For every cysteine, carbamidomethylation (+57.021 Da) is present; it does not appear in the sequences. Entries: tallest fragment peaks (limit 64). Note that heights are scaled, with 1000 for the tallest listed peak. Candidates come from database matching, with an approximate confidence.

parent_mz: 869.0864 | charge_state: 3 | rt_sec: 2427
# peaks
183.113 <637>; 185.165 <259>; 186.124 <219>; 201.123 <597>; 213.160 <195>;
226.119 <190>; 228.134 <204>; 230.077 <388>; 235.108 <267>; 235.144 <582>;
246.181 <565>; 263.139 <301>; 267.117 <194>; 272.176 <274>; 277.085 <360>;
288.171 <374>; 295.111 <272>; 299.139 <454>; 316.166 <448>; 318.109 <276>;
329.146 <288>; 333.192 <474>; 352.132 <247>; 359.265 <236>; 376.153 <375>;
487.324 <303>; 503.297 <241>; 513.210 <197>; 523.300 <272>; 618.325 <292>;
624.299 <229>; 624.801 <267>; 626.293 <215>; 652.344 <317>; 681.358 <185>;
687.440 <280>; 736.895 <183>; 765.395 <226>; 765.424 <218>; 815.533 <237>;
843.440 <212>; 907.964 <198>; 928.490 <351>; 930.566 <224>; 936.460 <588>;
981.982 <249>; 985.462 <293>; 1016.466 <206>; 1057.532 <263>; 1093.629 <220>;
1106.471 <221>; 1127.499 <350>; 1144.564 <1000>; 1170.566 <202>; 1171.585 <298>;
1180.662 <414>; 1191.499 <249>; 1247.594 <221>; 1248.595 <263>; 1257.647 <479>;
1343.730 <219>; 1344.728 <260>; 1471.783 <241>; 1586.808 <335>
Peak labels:
- y2, 246.181
- y3, 359.265
- y4, 487.324
- y6, 687.440
- y7, 815.533
- y8, 930.566
- y9, 1093.629
- y10, 1180.662
- y11, 1343.730
- y13, 1471.783
- y14, 1586.808
- y15^2, 843.440
- y16^2, 907.964
- b2, 316.166
- b10, 1191.499
- b5-18, 626.293
- b10-64, 1127.499
- a2, 288.171
- int. DNV, 329.146
- int. VM[+15.9949]E, 376.153
- y11 iso1, 1344.728
Match: IW[+15.9949]DNVM[+15.9949]EVDGAYSYDKTVQIVK
Match probability: 75%
Not ruled out: other (25%)
Observed mass: 2604.237 Da

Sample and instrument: Conditions of this sample: organism: SEM1b microbial consortium (Ruminiclostridium thermocellum, Coprothermobacter proteolyticus, Methanothermobacter thermautotrophicus and others); material: cells from culture; medium: spruce cellulose medium; time: 23 h. Protein cleavage by trypsin. Fragmentation by HCD; spectra measured on Q Exactive.